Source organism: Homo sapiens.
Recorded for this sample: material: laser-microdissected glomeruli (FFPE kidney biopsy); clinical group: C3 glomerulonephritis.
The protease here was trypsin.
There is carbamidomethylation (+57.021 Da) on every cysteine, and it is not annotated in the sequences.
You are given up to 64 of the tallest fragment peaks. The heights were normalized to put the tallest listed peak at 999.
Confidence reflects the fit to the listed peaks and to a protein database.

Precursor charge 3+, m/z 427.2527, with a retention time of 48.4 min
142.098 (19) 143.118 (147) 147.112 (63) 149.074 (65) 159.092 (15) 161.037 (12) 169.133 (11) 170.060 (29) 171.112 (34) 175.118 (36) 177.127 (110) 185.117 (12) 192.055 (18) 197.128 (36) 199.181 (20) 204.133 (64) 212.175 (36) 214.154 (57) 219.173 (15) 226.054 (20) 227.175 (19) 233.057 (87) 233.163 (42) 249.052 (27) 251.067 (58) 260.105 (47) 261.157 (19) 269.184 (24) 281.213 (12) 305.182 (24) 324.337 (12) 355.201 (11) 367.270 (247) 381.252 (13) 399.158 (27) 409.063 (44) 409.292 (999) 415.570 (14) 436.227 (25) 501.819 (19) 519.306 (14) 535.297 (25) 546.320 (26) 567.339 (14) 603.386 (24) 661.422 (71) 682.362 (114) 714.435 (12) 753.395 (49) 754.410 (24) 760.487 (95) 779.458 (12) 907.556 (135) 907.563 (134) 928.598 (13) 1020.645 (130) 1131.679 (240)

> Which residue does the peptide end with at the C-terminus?
That is lysine (K).

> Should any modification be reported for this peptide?
Yes. The peptide carries the following: methylation on K6.

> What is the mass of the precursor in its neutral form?
Neutral mass: 1278.736 Da; formula: (m/z − 1.00728) × 3.

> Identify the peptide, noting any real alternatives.
MQIFVK[Methyl]TLTGK (probable, 90%)

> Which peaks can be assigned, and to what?
147.112 -> y1, 204.133 -> y2, 260.105 -> b2, 305.182 -> y3, 501.819 -> y9-H2O^2, 519.306 -> y5, 661.422 -> y6, 760.487 -> y7, 907.563 -> y8, 1020.645 -> y9, 1131.679 -> y10-NH3

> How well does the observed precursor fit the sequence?
With a calculated m/z of 427.2529, the error comes to -0.6 ppm.

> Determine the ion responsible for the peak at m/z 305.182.
The ion observed at m/z 305.182 is y3. It represents the last 3 residues (TGK), charge 1+.

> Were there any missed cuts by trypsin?
Missed sites: 0.